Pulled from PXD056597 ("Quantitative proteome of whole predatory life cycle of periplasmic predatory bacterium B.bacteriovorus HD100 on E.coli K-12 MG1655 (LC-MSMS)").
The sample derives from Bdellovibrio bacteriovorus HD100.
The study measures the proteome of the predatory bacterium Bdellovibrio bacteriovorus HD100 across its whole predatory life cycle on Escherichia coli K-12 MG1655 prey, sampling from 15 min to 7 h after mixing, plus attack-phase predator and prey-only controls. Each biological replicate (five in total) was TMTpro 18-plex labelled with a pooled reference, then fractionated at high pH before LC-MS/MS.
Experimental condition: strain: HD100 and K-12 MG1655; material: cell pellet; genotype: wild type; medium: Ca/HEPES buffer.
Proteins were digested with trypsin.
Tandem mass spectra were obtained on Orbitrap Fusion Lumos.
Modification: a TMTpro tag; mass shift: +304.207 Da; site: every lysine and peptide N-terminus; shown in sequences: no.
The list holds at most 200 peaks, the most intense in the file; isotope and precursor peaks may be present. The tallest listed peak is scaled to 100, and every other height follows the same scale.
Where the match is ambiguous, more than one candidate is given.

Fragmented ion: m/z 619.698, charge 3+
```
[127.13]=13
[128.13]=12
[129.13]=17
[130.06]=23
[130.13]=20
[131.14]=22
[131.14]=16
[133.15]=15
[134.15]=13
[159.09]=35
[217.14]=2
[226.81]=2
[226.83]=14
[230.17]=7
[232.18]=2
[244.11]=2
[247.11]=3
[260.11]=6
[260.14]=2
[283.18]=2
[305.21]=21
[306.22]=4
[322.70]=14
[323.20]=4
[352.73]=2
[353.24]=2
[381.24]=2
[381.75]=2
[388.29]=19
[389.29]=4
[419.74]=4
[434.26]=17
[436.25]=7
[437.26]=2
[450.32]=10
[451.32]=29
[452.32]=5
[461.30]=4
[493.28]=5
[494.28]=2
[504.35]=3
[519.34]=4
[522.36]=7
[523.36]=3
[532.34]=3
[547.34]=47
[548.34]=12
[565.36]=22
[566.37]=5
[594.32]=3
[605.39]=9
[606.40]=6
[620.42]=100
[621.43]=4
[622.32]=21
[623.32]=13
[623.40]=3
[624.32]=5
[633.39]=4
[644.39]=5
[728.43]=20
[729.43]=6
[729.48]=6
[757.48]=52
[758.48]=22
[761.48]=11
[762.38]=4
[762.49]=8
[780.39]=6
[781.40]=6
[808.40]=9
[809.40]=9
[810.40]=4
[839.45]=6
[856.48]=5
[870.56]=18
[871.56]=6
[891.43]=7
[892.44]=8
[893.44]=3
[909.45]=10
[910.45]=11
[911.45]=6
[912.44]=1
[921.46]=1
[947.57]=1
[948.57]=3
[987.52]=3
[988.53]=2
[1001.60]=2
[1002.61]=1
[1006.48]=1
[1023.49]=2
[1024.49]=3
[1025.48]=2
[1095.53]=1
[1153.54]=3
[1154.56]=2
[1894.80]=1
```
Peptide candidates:
- EIPLIMQYNK (0.99)
Chemical formula: C73[13C]14H143N15[15N]4O22S; Monoisotopic mass: 1856.0727 Da; Share of listed intensity explained: 48%; Cleavages seen: 9 of 9; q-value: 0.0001; Measured neutral mass: 1856.072 Da; Order not fixed by the main ion series: none
Assigned peaks:
mz,ion
757.48,b4
547.34,b2
451.32,y1
565.36,y2
758.48,b4 isotope
131.14,reporter ion
305.21,cleaved tag
130.13,reporter ion
728.43,y3
870.56,b5
129.13,reporter ion
434.26,b1
131.14,reporter ion
133.15,reporter ion
127.13,reporter ion
134.15,reporter ion
128.13,reporter ion
548.34,b2 isotope
871.56,b5 isotope
729.48,a4
260.11,internal-MQ
729.43,y3 isotope
839.45,y4-17
452.32,y1 isotope
566.37,y2 isotope
856.48,y4
644.39,b3
519.34,a2
306.22,cleaved tag isotope
987.52,y5
1001.60,b6
1002.61,b6 isotope